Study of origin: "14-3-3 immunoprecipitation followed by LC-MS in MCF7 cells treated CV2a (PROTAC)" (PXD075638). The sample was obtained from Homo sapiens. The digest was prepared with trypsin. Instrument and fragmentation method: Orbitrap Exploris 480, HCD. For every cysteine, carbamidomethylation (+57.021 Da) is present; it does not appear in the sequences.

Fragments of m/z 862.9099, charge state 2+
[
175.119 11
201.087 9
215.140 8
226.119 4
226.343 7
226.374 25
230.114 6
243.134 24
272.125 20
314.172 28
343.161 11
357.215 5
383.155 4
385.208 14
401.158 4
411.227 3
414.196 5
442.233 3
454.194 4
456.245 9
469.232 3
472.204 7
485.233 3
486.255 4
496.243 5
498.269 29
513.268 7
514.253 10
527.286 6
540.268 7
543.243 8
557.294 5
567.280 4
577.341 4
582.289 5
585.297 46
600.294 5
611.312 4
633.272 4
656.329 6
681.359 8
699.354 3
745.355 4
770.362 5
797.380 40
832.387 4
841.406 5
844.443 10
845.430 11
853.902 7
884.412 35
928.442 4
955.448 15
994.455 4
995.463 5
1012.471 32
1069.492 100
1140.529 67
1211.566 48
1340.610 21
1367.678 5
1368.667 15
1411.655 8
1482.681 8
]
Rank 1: LEAAEAAGGASPDSPPER
Chance of being right: 99%
Formula: C71H113N21O29; Calculated monoisotopic mass: 1723.8013 Da; Mass error: +2.3 ppm; Backbone bonds with an ion: 12 of 17; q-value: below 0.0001; Organism: Homo sapiens
Peak assignments:
[
175.119 11 <y1>
201.087 9 <internal EA>
215.140 8 <a2>
226.119 4 <n/a>
226.343 7 <n/a>
226.374 25 <n/a>
230.114 6 <n/a>
243.134 24 <b2>
272.125 20 <internal EAA>
314.172 28 <b3>
343.161 11 <internal AAEA>
357.215 5 <a4>
383.155 4 <n/a>
385.208 14 <b4>
401.158 4 <n/a>
411.227 3 <n/a>
414.196 5 <n/a>
442.233 3 <n/a>
454.194 4 <n/a>
456.245 9 <n/a>
469.232 3 <n/a>
472.204 7 <n/a>
485.233 3 <n/a>
486.255 4 <a5>
496.243 5 <b5-H2O>
498.269 29 <y4>
513.268 7 <n/a>
514.253 10 <b5>
527.286 6 <n/a>
540.268 7 <n/a>
543.243 8 <n/a>
557.294 5 <n/a>
567.280 4 <b6-H2O>
577.341 4 <n/a>
582.289 5 <n/a>
585.297 46 <n/a>
600.294 5 <n/a>
611.312 4 <n/a>
633.272 4 <n/a>
656.329 6 <b7>
681.359 8 <n/a>
699.354 3 <n/a>
745.355 4 <n/a>
770.362 5 <b9>
797.380 40 <y7>
832.387 4 <n/a>
841.406 5 <b10>
844.443 10 <n/a>
845.430 11 <n/a>
853.902 7 <p-H2O++>
884.412 35 <y8>
928.442 4 <b11>
955.448 15 <y9>
994.455 4 <y10-H2O>
995.463 5 <y10-H2O M+1>
1012.471 32 <y10>
1069.492 100 <y11>
1140.529 67 <b13>
1211.566 48 <y13>
1340.610 21 <y14>
1367.678 5 <n/a>
1368.667 15 <n/a>
1411.655 8 <y15>
1482.681 8 <y16>
]